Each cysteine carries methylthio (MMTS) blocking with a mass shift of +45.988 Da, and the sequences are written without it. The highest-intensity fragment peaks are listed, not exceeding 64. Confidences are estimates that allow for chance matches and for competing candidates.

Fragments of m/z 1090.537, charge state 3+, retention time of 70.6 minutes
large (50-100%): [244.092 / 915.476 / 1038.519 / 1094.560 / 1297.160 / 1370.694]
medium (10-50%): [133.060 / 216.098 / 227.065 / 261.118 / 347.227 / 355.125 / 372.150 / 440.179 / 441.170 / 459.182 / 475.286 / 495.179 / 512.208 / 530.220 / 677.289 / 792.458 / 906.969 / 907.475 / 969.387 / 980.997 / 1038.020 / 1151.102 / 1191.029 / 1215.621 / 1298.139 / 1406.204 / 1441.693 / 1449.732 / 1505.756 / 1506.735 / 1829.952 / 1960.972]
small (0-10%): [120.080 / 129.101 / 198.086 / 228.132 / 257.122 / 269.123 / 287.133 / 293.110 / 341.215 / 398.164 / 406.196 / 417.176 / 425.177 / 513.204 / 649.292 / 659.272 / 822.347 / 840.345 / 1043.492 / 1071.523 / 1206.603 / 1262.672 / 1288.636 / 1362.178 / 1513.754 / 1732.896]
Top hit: DQQSAFYEILNMPNLNEAQRN(deam)GFIQSLK
Assignment confidence: 0.95
Next best: none
Mods: deamidation on N21 | Chemical formula: C143H221N39O47S | Calculated mass: 3268.5823 Da | Intensity explained: 87% | Precursor neutral mass: 3268.589 Da | Order not shown by the fragments: D1-Q2, N14-L15, N16-E17, A18-R20, G22-I24, S26-K28
Fragment annotation: y16^2 (915.476); y19^2 (1094.560); b2 (244.092); y18^2 13C (1038.519); y22^2 (1297.160); y23^2 (1370.694); y16 (1829.952); y17^2 (980.997); y21^2 (1215.621); y18^2 (1038.020); b3 (372.150); b5-18 (512.208); y20^2 (1151.102); y25^2 (1449.732); y7 (792.458); y24^2 (1406.204); b4-18 (441.170); a2 (216.098); b4 (459.182); y4 (475.286); y8 (907.475); y3 (347.227); b6 (677.289); b5 (530.220); int(FYE) (440.179); b3-17 (355.125); b8 (969.387); b2-17 (227.065); y16-17^2 (906.969); y17 (1960.972); y13 (1505.756); y11 (1262.672); b7 (840.345); b6-18 (659.272); y26^2 (1513.754); int(YE) (293.110); int(ILN) (341.215); int(YEI) (406.196); immonium F (120.080); int(QSA) (287.133); int(QSA-18) (269.123); a6 (649.292); y23-17^2 (1362.178); int(QQ) (257.122); y21-18^2 (1206.603); y15 (1732.896); b7-18 (822.347); y22-17^2 (1288.636); int(LN) (228.132); y1-18 (129.101)

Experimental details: The enzyme used for digestion was trypsin. Peptide fragmentation: HCD.